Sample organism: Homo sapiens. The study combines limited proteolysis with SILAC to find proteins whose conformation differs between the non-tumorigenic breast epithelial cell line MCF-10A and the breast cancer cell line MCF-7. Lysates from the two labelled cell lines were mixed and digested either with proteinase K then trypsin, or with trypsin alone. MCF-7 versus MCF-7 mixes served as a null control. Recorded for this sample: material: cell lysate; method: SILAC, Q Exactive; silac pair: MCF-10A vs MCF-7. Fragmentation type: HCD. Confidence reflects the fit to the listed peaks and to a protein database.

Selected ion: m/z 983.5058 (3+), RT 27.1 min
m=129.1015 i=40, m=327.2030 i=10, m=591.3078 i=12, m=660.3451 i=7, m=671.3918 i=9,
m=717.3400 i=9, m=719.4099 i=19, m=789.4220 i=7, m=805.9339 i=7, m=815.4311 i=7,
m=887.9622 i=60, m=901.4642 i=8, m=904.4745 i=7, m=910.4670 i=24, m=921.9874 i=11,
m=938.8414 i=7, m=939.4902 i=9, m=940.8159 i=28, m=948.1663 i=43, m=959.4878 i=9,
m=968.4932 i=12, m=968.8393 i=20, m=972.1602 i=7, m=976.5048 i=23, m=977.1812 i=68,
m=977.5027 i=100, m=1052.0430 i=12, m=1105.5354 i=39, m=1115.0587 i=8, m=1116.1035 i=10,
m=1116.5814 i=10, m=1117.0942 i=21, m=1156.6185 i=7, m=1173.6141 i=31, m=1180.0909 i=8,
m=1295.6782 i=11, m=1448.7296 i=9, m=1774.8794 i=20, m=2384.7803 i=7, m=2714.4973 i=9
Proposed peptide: KTETQEKNTLPTKETIEQEKRSEIS picked at isotope +1 (90%)
Elemental formula: C123H211N35O48; Theoretical neutral mass: 2946.5146 Da; Taxon: Homo sapiens; Precursor neutral mass: 2947.496 Da (M+1 peak)
Fragment ions:
| m/z | ion |
|---|---|
| 327.2030 | internal-PTK |
| 591.3078 | y5 |
| 660.3451 | y11++ |
| 717.3400 | b6 |
| 719.4099 | y6 |
| 805.9339 | b14-H2O++ |
| 887.9622 | y15++ |
| 921.9874 | b16++ |
| 959.4878 | b8 |
| 976.5048 | y8 |
| 977.1812 | precursor-H2O+++ |
| 977.5027 | precursor-NH3+++ |
| 1052.0430 | y18++ |
| 1105.5354 | y9 |
| 1115.0587 | b19++ |
| 1116.1035 | y19++ |
| 1173.6141 | b10 |
| 1448.7296 | y12 |